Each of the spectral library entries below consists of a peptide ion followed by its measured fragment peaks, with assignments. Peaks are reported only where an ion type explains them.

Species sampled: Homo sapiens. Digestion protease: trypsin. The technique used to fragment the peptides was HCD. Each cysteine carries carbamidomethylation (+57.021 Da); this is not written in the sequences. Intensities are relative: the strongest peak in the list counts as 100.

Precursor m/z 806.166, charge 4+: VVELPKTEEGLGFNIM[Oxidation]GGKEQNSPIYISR
x 120.081, rel_int 27, annotation immonium F
x 171.148, rel_int 84, annotation a2
x 175.119, rel_int 13, annotation y1
x 199.144, rel_int 64, annotation b2
x 226.154, rel_int 13, annotation internal PK
x 262.149, rel_int 18, annotation y2
x 328.184, rel_int 45, annotation b3
x 374.718, rel_int 17, annotation y6++
x 538.299, rel_int 27, annotation y4
x 724.876, rel_int 53, annotation y13++
x 748.430, rel_int 100, annotation y6
x 798.398, rel_int 63, annotation y14++
x 835.452, rel_int 21, annotation y7
x 911.958, rel_int 20, annotation y16++
x 927.783, rel_int 17, annotation y25+++
x 949.518, rel_int 21, annotation y8
x 985.481, rel_int 27, annotation y17++
x 1008.506, rel_int 52, annotation y27+++
x 1013.996, rel_int 21, annotation y18++
x 1082.572, rel_int 23, annotation b10
Probability: 99%